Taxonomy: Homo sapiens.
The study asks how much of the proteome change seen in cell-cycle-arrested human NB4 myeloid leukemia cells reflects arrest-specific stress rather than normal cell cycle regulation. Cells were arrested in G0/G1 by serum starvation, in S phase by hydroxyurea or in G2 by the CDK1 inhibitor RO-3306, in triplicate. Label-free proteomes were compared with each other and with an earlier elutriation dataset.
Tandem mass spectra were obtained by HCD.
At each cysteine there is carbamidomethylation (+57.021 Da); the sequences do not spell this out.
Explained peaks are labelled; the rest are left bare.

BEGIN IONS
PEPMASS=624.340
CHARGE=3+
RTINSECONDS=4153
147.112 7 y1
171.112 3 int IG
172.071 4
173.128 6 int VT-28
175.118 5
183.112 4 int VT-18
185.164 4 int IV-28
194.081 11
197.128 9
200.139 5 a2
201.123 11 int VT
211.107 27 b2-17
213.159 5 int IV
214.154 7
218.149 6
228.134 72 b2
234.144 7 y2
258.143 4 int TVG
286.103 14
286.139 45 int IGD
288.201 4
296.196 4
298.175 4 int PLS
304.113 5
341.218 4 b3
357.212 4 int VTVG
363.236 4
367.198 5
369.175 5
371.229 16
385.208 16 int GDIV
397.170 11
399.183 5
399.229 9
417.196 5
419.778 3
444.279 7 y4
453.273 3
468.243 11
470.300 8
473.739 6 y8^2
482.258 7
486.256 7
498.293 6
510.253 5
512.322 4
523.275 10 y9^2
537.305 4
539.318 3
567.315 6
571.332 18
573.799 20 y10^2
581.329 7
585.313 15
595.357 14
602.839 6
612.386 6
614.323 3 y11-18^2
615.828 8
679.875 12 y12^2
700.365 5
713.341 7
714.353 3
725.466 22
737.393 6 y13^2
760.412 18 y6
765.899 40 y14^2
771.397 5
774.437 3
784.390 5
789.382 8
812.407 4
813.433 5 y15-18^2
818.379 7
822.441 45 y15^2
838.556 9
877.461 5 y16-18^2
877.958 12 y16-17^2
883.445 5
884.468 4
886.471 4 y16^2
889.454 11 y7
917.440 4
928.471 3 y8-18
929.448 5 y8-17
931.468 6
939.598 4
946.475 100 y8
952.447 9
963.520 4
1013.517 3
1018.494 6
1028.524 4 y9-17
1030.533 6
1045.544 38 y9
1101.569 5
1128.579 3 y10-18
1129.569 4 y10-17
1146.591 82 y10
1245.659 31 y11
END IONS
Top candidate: VQIGDIVTVGECRPLSK - 99%
Modified residues: only the fixed ones
Molecular formula: C80H139N23O26S
Intensity explained: 63%
Cleavages seen: 14 of 16
Protein's organism: Homo sapiens
Precursor neutral mass: 1869.998 Da